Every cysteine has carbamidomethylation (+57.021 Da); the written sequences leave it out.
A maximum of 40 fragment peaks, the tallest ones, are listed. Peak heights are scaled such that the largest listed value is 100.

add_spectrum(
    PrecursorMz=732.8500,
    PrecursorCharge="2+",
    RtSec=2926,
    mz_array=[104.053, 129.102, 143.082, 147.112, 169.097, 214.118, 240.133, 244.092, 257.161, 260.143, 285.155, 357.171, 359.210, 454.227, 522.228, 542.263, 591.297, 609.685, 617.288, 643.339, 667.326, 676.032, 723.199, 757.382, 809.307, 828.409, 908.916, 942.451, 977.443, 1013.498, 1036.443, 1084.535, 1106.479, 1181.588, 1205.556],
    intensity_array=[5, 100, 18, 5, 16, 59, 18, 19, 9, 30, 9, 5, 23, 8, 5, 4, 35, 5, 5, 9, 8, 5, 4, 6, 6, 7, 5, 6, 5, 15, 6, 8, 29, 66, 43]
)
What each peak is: y1-H2O at 129.102 | y10 at 1205.556 | b2 at 260.143 | y9 at 1106.479 | b3 at 359.210 | y4 at 454.227 | y11^2 at 667.326 | y8 at 977.443 | y1 at 147.112 | imm(M) at 104.053 | y5 at 617.288
Peptide matches:
1. MKVETCVYSGYK, probability 99%
Calculated monoisotopic mass: 1463.6789 Da | Mass error: +4.5 ppm | Explained intensity: 43% | Bond coverage: 7 of 11 | Order taken from the database: T5-V7, S9-Y11

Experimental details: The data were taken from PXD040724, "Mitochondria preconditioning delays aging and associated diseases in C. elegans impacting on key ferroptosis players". Source species: Caenorhabditis elegans. Sample details: material: whole worms; extract: tryptic digest of worm lysate. The enzyme used for digestion was trypsin. These spectra were measured on Q Exactive.